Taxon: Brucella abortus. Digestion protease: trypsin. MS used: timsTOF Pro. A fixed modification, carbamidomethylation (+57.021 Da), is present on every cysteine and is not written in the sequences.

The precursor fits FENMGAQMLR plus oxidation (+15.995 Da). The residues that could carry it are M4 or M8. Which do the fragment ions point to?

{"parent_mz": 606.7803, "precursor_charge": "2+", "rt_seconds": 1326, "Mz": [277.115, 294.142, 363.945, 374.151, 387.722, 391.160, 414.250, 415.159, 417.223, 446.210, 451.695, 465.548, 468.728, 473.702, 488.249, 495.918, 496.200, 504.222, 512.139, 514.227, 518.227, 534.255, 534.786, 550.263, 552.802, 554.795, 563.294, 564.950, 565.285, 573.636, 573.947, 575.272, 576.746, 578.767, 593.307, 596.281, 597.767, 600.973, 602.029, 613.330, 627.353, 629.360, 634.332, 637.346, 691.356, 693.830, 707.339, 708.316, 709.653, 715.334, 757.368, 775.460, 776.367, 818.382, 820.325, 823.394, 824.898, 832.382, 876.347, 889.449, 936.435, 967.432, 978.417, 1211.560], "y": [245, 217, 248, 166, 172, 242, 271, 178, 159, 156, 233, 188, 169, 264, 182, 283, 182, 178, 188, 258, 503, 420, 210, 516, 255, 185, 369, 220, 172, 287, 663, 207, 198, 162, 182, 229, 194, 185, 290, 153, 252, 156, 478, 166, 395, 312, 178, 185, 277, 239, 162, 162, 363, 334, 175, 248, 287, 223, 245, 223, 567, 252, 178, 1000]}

The modification must be on M8, not on M4, to fit y4 at 563.294, y5 at 634.332 and y6 at 691.356. The position is M8, as in FENMGAQM[Oxidation]LR.

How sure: 99%
Interpreted peaks: b2 277.12, b3 391.16, y3-H2O 417.22, y8(2+) 468.73, y4 563.29, precursor-H2O(2+) 597.77, y6-CH4SO 627.35, y5 634.33, y6 691.36, y8 936.44